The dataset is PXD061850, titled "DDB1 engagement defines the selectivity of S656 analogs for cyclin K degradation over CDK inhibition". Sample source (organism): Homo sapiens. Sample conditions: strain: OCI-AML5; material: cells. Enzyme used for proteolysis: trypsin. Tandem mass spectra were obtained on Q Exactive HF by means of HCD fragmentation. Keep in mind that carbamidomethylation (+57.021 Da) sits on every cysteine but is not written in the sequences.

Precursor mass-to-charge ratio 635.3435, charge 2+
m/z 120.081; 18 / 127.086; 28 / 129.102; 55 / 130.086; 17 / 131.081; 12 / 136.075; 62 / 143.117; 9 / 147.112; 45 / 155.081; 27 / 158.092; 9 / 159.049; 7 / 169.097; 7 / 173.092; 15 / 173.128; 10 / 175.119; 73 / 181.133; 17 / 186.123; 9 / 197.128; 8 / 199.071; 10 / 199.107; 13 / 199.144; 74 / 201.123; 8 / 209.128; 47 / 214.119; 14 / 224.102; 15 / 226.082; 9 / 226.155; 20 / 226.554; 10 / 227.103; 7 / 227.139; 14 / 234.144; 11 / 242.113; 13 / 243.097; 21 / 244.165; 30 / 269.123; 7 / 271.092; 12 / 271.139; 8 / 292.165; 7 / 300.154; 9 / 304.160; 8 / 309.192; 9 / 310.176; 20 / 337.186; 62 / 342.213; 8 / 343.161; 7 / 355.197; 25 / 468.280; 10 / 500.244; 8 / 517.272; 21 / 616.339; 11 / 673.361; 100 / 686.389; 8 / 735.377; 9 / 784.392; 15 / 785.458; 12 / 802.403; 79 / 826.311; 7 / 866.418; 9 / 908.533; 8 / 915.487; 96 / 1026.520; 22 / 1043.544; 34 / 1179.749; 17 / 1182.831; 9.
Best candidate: (+26)-LSQLEGVNVER
Confidence: 90%
Runners-up: nothing close
Mass error: -0.0 ppm; Intensity explained: 54%; Cleavages seen: 8 of 10; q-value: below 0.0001; Species: Homo sapiens; Measured neutral mass: 1268.672 Da; Residues whose order the peaks leave open: L1-S2, N8-V9
Identified fragments: 158.09 (y1-NH3), 175.12 (y1), 186.12 (internal VN-CO), 199.14 (a2), 209.13 (b2-H2O), 214.12 (internal VN), 227.14 (b2), 271.14 (internal GVN), 300.15 (internal LEG), 304.16 (y2), 337.19 (y6 2+), 343.16 (internal NVE), 355.20 (b3), 468.28 (b4), 500.24 (y4-NH3), 517.27 (y4), 616.34 (y5), 673.36 (y6), 784.39 (y7-H2O), 802.40 (y7), 915.49 (y8), 1026.52 (y9-NH3), 1043.54 (y9)